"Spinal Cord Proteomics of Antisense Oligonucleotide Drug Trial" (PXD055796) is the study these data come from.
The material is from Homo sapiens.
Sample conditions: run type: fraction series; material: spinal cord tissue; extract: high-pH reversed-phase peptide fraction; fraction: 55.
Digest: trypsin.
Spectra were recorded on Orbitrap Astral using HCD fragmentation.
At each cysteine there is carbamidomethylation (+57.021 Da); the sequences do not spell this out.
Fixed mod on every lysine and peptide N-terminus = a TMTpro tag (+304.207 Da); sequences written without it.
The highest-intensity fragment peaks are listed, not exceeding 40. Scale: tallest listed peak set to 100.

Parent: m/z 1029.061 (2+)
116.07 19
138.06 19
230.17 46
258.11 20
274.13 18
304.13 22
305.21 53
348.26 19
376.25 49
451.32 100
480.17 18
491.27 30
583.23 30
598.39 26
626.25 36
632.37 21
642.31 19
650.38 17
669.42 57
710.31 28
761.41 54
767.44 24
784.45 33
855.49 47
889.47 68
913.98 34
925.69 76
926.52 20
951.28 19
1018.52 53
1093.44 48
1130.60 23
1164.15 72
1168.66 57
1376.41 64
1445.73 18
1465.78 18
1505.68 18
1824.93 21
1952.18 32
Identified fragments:
451.32,y1
889.47,b5
1168.66,y8
669.42,y3
761.41,b4
305.21,tag ion
1018.52,b6
376.25,b1
855.49,y5
784.45,y4
598.39,y2
632.37,b3
258.11,int. QE
926.52,y6
348.26,a1
Proposed sequence: AQQEQELAADAFK
Confidence in the match: very strong
Mods: only the fixed ones
Molecular formula: C78[13C]14H147N19[15N]4O29
Backbone bonds with an ion: 11 of 12
Protein match: Glucosidase 2 subunit beta (PRKCSH, P14314)
Taxon: Homo sapiens
Stretches of unproven order: none